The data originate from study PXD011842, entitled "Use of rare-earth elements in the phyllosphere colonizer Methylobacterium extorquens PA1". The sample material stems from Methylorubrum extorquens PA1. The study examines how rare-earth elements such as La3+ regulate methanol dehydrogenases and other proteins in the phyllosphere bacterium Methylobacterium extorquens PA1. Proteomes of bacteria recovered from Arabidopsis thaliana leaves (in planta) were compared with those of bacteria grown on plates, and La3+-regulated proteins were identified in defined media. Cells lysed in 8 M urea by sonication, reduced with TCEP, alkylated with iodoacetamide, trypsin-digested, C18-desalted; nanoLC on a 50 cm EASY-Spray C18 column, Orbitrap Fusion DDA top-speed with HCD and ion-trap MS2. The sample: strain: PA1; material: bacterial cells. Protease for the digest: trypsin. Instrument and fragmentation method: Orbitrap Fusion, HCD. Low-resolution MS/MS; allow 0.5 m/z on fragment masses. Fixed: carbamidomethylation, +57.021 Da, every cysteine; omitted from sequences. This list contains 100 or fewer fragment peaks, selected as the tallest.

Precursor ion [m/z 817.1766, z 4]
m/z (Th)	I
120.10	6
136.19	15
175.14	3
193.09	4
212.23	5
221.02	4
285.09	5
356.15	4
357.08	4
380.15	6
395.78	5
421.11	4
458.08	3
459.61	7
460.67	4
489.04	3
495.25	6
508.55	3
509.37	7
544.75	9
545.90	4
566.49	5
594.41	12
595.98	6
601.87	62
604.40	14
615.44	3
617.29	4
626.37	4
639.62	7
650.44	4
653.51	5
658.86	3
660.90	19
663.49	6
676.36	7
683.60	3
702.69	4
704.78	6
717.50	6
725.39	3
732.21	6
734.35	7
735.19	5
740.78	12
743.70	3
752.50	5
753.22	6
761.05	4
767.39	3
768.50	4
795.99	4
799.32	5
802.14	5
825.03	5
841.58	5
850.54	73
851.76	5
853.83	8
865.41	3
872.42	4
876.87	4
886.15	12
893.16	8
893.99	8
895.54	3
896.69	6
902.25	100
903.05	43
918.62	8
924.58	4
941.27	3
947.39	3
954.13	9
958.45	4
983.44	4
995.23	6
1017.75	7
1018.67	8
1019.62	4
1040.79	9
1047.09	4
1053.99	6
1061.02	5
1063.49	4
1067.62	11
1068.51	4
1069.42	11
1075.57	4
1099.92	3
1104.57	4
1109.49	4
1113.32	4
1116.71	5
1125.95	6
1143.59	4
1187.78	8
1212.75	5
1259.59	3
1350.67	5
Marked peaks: 120.10 = imm. F; 136.19 = imm. Y; 175.14 = y1+; 594.41 = b11++; 601.87 = y16+++; 617.29 = y5+; 825.03 = y14++; 841.58 = y7+; 893.16 = y16-H2O++; 902.25 = y16++; 918.62 = b8+; 958.45 = y17++; 1187.78 = b11+; 1350.67 = b12+
Proposed peptide: VRLTN[Deamidated]GFEVIGYIPGEGHNLQEHSVVMIR
Probability correct: 85%
Alternative assignments: none of these, probability 15%
Mods: deamidation on N5
Elemental formula: C145H229N41O43S
Theoretical neutral mass: 3264.6714 Da
Matched intensity: 30%
Protein match: Small ribosomal subunit protein uS12 (rpsL, A9W4P6)
Protein positions: 55-83
Order taken from the database: V1-E8, V9-G11, P14-G15, E16-E22, H23-S24, V25-I28